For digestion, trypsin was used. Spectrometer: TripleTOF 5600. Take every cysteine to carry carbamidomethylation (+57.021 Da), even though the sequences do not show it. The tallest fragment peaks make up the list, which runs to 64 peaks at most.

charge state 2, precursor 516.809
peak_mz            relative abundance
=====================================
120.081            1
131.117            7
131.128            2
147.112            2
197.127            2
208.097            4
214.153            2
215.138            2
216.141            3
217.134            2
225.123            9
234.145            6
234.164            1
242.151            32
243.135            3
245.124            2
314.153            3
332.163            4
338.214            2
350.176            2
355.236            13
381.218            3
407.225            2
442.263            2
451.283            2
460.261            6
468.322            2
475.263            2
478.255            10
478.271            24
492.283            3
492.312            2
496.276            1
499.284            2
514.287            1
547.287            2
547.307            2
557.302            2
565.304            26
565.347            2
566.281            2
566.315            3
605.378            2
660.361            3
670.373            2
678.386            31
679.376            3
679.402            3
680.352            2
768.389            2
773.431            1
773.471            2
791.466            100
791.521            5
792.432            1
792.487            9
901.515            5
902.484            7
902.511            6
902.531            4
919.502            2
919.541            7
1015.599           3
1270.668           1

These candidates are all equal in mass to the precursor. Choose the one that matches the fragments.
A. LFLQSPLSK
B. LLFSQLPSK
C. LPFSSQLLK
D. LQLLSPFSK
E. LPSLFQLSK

Answer: D, LQLLSPFSK. Series b and y, matched ions: 4 for A, 4 for B, 4 for C, 12 for D and 4 for E.

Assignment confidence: 0.99
Fragment annotation:
* 791.47 = y7
* 242.15 = b2
* 678.39 = y6
* 565.30 = y5
* 478.27 = y4
* 355.24 = b3
* 225.12 = b2-NH3
* 919.54 = y8
* 234.15 = y2
* 902.51 = y8-NH3
* 460.26 = y8++
* 901.52 = y8-H2O
* 332.16 = internal-SPF
* 381.22 = y3
* 660.36 = y6-H2O
* 314.15 = internal-SPF-H2O
* 451.28 = b4-NH3
* 147.11 = y1
* 214.15 = a2
* 547.29 = y5-H2O
* 468.32 = b4
* 773.47 = y7-H2O
* 338.21 = b3-NH3
* 120.08 = immonium F